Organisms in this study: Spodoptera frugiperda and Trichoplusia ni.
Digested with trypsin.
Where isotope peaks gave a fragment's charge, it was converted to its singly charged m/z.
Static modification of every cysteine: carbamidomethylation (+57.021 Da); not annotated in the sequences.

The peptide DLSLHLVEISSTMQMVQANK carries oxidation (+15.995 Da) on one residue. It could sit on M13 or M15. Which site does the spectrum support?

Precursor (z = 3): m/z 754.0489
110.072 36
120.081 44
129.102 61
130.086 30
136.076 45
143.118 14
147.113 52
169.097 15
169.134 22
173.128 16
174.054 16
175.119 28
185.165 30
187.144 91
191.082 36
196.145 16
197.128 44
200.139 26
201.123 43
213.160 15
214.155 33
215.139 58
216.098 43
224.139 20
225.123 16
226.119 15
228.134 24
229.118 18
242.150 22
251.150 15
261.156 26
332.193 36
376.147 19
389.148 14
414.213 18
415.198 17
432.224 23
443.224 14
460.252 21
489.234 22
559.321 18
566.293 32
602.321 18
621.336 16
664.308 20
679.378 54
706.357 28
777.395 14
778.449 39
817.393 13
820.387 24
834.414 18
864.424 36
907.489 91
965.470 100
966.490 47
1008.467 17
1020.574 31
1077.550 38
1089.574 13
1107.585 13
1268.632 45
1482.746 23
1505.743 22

For y6 at 706.357 and y7 at 834.414, M15 gives a match and placement on M13 gives none. site: M15 | peptide: DLSLHLVEISSTMQM[Oxidation]VQANK.

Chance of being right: 99%
What each peak is:
- 907.489: b8
- 129.102: y1-H2O
- 679.378: b6
- 147.113: y1
- 201.123: a2
- 778.449: b7
- 332.193: y3
- 110.072: immonium H
- 566.293: b5
- 1020.574: b9
- 130.086: y1-NH3
- 706.357: y6
- 261.156: y2
- 460.252: y4
- 834.414: y7
- 559.321: y5
- 229.118: b2
- 443.224: y4-NH3
- 817.393: y7-NH3